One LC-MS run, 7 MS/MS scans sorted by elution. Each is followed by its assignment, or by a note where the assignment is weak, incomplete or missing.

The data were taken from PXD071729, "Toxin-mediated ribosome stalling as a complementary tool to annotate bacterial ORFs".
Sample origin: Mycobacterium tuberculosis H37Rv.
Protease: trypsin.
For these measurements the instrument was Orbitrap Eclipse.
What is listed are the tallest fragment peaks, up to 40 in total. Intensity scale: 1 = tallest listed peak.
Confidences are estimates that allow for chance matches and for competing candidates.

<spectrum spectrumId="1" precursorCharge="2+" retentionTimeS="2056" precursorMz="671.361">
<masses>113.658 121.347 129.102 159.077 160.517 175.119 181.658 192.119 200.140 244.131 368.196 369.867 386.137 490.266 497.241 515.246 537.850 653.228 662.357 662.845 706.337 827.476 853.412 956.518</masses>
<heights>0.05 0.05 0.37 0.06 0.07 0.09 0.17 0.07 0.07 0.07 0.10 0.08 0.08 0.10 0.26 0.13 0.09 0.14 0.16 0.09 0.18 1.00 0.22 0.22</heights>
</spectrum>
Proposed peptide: EGAKEPATAAAAVR
Match confidence: 0.60
What each peak is: a2 159.077; y1 175.119; int(AK) 200.140; int(ATA) 244.131; b4-H2O 368.196; b5-H2O 497.241; b5 515.246; p-H2O^2+ 662.357; p-NH3^2+ 662.845; y9 827.476; y10 956.518

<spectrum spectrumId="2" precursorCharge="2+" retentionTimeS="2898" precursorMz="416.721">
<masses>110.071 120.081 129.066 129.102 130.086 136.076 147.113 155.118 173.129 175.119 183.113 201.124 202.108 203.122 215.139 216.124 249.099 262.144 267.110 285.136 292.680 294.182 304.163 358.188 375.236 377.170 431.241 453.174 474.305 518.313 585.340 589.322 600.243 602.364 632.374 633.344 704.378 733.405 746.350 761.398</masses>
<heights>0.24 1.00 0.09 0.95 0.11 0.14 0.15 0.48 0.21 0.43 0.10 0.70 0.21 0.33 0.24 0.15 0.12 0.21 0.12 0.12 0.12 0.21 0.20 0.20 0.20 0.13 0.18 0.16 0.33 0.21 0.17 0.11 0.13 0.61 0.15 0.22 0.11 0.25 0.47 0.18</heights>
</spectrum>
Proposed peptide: AGADMLVR
Match confidence: 0.90
Elemental formula: C34H61N11O11S; Calculated monoisotopic mass: 831.4273 Da; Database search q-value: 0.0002
What each peak is: b2 129.066; y1 175.119; y4 518.313; y5 633.344; y6 704.378; y7 761.398
Likely also present: VMQVLSR [z=2] - y3 375.236; y4 474.305; y5 602.364; y6 733.405

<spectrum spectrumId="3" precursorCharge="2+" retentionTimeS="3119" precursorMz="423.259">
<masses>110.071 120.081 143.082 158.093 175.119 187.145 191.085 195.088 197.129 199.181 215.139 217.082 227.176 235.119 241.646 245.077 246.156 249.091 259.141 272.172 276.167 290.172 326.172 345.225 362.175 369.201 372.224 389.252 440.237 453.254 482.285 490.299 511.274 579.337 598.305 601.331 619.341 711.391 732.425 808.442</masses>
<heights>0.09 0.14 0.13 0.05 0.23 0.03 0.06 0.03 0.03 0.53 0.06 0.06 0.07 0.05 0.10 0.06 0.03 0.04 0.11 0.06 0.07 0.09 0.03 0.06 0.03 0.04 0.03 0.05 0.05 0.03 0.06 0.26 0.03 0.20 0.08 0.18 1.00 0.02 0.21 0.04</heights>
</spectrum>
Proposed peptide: LIETLTR
Match confidence: 0.99
Elemental formula: C37H68N10O12; Calculated monoisotopic mass: 844.5018 Da; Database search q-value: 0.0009
What each peak is: y1-NH3 158.093; y1 175.119; int(TL-CO) 187.145; int(TL-H2O) 197.129; a2 199.181; int(TL) 215.139; b2 227.176; y2-NH3 259.141; y2 276.167; y3-NH3 372.224; y3 389.252; y4 490.299; y5-H2O 601.331; y5 619.341; y6 732.425
Likely also present: TM(+15.99)IPPLSAAGHR [z=3] - b2 249.091; b3 362.175; y3 369.201; y4 440.237; y5 511.274; y6 598.305; y7 711.391; y8 808.442

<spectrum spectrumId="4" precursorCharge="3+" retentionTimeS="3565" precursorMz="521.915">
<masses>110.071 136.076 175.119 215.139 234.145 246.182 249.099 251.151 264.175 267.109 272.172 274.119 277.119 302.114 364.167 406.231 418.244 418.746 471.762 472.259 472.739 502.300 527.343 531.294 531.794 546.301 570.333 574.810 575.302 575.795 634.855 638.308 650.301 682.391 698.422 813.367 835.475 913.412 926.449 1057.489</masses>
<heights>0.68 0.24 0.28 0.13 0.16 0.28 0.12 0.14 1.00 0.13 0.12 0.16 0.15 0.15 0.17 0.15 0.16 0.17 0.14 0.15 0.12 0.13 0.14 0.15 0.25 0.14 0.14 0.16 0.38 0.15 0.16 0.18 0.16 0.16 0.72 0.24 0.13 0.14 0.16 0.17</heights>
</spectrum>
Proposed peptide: DWIHVDDHNSAVR
Match confidence: 0.90
Elemental formula: C67H98N22O22; Calculated monoisotopic mass: 1562.7226 Da; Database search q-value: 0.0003
What each peak is: immonium H 110.071; y1 175.119; a2 274.119; b2 302.114; y5 546.301; y8 913.412
Likely also present: AGQLHMIYEDTASK [z=3] - y2 234.145; y4 406.231; b6 638.308; y6 650.301; y7 813.367; y8 926.449; y9 1057.489

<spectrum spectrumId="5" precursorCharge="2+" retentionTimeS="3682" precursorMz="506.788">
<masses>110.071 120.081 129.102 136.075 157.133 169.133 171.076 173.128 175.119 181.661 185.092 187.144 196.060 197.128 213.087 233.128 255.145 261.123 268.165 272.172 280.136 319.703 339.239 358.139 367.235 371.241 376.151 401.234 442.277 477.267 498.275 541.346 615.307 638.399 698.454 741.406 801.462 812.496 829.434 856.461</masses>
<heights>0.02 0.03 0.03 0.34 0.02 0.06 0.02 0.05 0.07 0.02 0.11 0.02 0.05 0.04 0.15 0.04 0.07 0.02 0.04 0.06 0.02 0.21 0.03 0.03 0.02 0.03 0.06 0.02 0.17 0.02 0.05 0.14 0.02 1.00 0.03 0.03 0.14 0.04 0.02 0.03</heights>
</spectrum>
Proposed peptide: RPTLSWPR
Match confidence: 0.90
Elemental formula: C46H73N15O11; Calculated monoisotopic mass: 1011.5614 Da; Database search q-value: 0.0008
What each peak is: y1 175.119; y2-NH3 255.145; y2 272.172; p-NH3^2+ 498.275; b6 741.406; y7 856.461
Likely also present: DPYPVAVPR [z=2] - b2 213.087; y3 371.241; b3 376.151; y4 442.277; y5 541.346; y6 638.399; y7 801.462

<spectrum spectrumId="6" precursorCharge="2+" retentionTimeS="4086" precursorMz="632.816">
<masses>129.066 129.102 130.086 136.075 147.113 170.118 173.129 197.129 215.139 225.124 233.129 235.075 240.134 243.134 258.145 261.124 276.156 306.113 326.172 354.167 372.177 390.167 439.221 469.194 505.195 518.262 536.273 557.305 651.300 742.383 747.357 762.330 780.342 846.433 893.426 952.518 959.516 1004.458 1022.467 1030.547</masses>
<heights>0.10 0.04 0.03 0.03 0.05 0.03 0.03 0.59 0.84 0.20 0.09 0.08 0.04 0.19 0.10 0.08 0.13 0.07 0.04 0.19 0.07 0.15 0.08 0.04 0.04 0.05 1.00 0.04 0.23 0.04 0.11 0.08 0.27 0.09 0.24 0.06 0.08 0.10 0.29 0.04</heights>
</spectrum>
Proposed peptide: M(+15.99)SALVDASDALR
Match confidence: 0.90
Elemental formula: C51H89N15O20S; Calculated monoisotopic mass: 1263.6129 Da; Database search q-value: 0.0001
What each peak is: b2 235.075; b3 306.113; b5 518.262; y7 747.357; y8 846.433; y9 959.516; y10 1030.547
Likely also present: EIELEDPYEK [z=2] - y1 147.113; b2 243.134; y2 276.156; b3 372.177; y3 439.221; y4 536.273; y5 651.300; y6 780.342; y7 893.426; y8 1022.467

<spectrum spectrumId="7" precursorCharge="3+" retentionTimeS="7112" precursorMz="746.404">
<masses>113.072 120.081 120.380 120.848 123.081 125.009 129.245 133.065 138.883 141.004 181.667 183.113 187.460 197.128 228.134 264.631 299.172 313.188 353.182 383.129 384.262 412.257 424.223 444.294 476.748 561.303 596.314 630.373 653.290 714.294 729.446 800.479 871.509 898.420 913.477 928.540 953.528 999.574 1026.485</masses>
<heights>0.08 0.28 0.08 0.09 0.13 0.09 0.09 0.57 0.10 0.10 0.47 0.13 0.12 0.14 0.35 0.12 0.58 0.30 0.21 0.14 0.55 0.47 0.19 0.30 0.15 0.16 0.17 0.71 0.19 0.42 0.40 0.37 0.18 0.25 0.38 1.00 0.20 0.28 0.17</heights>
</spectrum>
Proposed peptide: GAVALPGEDVTDLAGAAVWGLVR
Match confidence: 0.90
Elemental formula: C100H161N27O31; Calculated monoisotopic mass: 2236.1852 Da; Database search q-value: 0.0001
What each peak is: b3 228.134; b4 299.172; int(LAGA) 313.188; a5 384.262; b5 412.257; y4 444.294; y5 630.373; y6 729.446; y7 800.479; y8 871.509; y18^2+ 913.477; y9 928.540; y10 999.574